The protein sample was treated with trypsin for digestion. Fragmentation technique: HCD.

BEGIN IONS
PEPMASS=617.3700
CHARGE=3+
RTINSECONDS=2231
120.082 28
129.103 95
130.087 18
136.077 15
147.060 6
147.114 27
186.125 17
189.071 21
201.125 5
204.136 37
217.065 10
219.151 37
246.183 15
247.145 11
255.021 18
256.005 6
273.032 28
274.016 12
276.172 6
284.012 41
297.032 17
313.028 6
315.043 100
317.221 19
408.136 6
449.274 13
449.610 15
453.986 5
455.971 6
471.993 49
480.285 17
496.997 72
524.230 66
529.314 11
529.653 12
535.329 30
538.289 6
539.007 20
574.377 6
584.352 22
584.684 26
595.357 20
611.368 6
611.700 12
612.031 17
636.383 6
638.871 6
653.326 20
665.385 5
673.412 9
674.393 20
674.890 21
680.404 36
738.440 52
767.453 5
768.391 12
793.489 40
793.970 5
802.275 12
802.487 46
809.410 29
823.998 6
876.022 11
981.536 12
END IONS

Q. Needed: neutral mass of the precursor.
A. Applying (m/z − 1.00728) × 3 yields 1849.088 Da.

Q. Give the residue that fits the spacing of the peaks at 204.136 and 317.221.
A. The gap comes to 113.085. The residue that fits is leucine or isoleucine (L/I), residue mass 113.084.

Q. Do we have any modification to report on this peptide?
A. None.

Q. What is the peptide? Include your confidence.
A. VFKKASPNGKLTVYLGK
Conf.: 90%

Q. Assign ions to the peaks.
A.
m/z 129.103: y1-H2O
m/z 738.440: y14(2+)
m/z 802.487: y15(2+)
m/z 793.489: y7
m/z 219.151: a2
m/z 204.136: y2
m/z 680.404: y6
m/z 535.329: y15(3+)
m/z 120.082: imm(F)
m/z 147.114: y1
m/z 584.684: y16(3+) M+1
m/z 584.352: y16(3+)
m/z 674.890: y13(2+) M+1
m/z 674.393: y13(2+)
m/z 595.357: y11(2+)
m/z 317.221: y3
m/z 130.087: y1-NH3
m/z 186.125: y2-H2O
m/z 612.031: parent-NH3(3+) M+1
m/z 480.285: y4
m/z 136.077: imm(Y)
m/z 611.700: parent-NH3(3+)
m/z 529.314: b10(2+)
m/z 876.022: y16(2+)
m/z 247.145: b2
m/z 574.377: b5
m/z 823.998: b15(2+)
m/z 638.871: y12(2+)
m/z 611.368: parent-H2O(3+)
m/z 636.383: b12(2+)
m/z 767.453: b14(2+)
m/z 793.970: y15-NH3(2+)
m/z 665.385: y13-H2O(2+)